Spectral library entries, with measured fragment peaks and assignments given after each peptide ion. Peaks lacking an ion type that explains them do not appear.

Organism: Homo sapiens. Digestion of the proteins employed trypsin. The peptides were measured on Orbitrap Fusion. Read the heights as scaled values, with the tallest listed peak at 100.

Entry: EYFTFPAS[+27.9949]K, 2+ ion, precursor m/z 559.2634
    120.081 88 = imm F
    129.102 22 = y1-H2O+
    130.086 11 = y1-NH3+
    136.076 30 = imm Y
    147.113 12 = y1+
    169.098 4 = internal-PA
    221.129 14 = internal-FT-CO
    231.113 7 = internal-FT-H2O
    244.131 6 = y2-H2O+
    249.125 8 = internal-FT
    262.142 14 = y2+
    265.119 49 = a2+
    275.104 8 = b2-H2O+
    284.125 5 = internal-PAS[+27.9949]
    293.114 8 = b2+
    333.180 7 = y3+
    412.222 4 = y4-H2O+
    430.232 100 = y4+
    523.220 6 = b4-H2O+
    577.303 36 = y5+
    678.350 47 = y6+
    825.422 26 = y7+
Reliability: fairly high

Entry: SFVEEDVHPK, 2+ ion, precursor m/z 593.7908
    110.071 18 = imm H
    120.081 24 = imm F
    129.103 31 = y1-H2O+
    130.087 9 = y1-NH3+
    147.113 23 = y1+
    207.114 100 = a2+
    226.156 7 = y2-H2O+
    235.109 90 = b2+
    244.167 27 = y2+
    334.182 10 = b3+
    381.222 24 = y3+
    480.296 17 = y4+
    481.205 8 = internal-EDVH
    584.797 7 = precursor-H2O++
    724.374 34 = y6+
    853.418 56 = y7+
    952.489 45 = y8+
Reliability: high